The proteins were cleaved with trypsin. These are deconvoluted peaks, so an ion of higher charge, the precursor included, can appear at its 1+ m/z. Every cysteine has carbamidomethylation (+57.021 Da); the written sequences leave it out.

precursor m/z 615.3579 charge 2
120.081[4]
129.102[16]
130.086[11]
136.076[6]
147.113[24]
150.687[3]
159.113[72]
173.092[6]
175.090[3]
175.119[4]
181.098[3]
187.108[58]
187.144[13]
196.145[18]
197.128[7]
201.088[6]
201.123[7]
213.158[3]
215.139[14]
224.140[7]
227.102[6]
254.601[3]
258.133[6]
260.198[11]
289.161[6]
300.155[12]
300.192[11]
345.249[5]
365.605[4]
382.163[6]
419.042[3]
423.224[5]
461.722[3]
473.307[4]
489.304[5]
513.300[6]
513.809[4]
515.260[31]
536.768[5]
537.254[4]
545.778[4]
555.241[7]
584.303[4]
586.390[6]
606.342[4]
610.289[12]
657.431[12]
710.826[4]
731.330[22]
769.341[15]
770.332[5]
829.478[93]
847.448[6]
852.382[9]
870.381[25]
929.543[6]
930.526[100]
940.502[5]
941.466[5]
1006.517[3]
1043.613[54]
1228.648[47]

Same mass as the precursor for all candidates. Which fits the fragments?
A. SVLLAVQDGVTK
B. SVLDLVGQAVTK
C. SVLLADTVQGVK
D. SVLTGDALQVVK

SVLTGDALQVVK (D). Ion types: b and y; matched: 5 for A, 5 for B, 5 for C and 10 for D.

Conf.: high, 99%
Ion assignments: 147.113 y1; 345.249 y3; 473.307 y4; 586.390 y5; 657.431 y6; 829.478 y8; 930.526 y9; 1043.613 y10; 187.108 b2; 300.192 b3; 129.102 y1-H2O; 130.086 y1-NH3; 513.300 y10-H2O++; 159.113 a2; 187.144 LT-CO internal; 197.128 LT-H2O internal; 213.158 VL internal; 215.139 LT internal; 300.155 DAL internal